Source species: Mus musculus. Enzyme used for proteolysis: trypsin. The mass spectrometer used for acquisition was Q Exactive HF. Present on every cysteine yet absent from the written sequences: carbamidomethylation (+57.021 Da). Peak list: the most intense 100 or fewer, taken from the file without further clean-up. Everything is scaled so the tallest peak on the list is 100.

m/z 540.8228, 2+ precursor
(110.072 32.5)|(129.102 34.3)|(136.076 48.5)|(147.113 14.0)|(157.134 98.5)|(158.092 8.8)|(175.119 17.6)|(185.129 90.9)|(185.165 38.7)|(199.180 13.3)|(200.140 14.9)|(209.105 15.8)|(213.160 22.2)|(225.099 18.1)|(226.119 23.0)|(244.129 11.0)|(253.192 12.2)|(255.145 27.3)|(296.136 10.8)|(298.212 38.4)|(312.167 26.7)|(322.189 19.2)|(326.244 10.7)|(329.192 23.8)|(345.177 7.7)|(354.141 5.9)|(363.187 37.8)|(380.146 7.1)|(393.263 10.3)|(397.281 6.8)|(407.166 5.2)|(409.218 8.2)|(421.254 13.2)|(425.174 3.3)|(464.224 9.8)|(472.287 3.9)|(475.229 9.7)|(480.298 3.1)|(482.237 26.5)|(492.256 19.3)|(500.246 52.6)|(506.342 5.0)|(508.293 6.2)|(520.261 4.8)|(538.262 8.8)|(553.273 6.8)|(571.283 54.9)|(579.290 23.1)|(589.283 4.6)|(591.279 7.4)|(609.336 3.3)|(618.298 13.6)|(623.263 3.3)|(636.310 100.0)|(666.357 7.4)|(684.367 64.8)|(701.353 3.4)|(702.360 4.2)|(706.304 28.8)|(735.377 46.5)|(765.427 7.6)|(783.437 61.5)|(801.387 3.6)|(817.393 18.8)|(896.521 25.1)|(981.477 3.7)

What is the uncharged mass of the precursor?
1079.631 Da, obtained as 2 × (m/z − 1.00728).

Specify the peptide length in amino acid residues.
Peptide length = 10 residues.

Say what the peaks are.
- 147.113: y(1) +K
- 363.187: y(3) +SE
- 500.246: y(4) +H
- 571.283: y(5) +A
- 684.367: y(6) +L
- 783.437: y(7) +V
- 896.521: y(8) +I
- 185.129: b(2) +AL
- 298.212: b(3) +I
- 397.281: b(4) +V
- 129.102: y(1)-H2O
- 345.177: y(3)-H2O
- 482.237: y(4)-H2O
- 553.273: y(5)-H2O
- 666.357: y(6)-H2O
- 765.427: y(7)-H2O
- 157.134: a(2)
- 185.165: int IV-CO
- 209.105: int AH
- 213.160: int IV
- 225.099: int HS
- 296.136: int AHS
- 322.189: int LAH
- 326.244: int LIV
- 354.141: int HSE
- 409.218: int LAHS
- 421.254: int VLAH
- 110.072: Imm-H

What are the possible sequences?
ALIVLAHSEK (secure, 99%)

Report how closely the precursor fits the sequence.
Expected m/z 540.8242; deviation -2.6 ppm.